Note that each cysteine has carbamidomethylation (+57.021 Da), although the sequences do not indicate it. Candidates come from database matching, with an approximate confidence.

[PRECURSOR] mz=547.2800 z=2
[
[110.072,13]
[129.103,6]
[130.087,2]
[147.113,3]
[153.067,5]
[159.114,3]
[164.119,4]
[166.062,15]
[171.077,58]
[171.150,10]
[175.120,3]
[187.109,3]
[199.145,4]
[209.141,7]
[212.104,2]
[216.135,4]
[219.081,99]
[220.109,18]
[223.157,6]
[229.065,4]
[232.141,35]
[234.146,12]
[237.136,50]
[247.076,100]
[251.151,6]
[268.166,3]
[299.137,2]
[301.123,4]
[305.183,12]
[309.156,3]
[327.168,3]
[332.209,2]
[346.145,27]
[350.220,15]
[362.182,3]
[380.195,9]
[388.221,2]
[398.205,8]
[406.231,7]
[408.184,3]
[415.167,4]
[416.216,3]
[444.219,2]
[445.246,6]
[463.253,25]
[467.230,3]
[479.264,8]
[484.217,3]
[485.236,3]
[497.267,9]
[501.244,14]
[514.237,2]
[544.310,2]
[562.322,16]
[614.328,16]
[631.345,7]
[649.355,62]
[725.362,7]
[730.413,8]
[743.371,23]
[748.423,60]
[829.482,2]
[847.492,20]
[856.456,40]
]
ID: DMVVSVGTASK
Chance of being right: 90%
Modifications: none; Molecular formula: C45H80N12O17S; Mass error: -2.8 ppm; Matched intensity: 55%; Backbone bonds with an ion: 9 of 10; Species: Homo sapiens; Measured neutral mass: 1092.545 Da
Ion assignments:
m/z 247.076: b2+
m/z 219.081: a2+
m/z 649.355: y7+
m/z 748.423: y8+
m/z 346.145: b3+
m/z 463.253: y5+
m/z 847.492: y9+
m/z 562.322: y6+
m/z 305.183: y3+
m/z 234.146: y2+
m/z 171.150: int. VV-CO
m/z 730.413: y8-H2O+
m/z 406.231: y4+
m/z 631.345: y7-H2O+
m/z 445.246: y5-H2O+
m/z 129.103: y1-H2O+
m/z 216.135: y2-H2O+
m/z 199.145: int. VV
m/z 229.065: b2-H2O+
m/z 147.113: y1+
m/z 187.109: int. VS
m/z 159.114: int. VS-CO
m/z 544.310: y6-H2O+
m/z 829.482: y9-H2O+
m/z 514.237: b5-H2O+
m/z 388.221: y4-H2O+
m/z 130.087: y1-NH3+

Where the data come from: The specimen is from Homo sapiens. Fragmentation | HCD.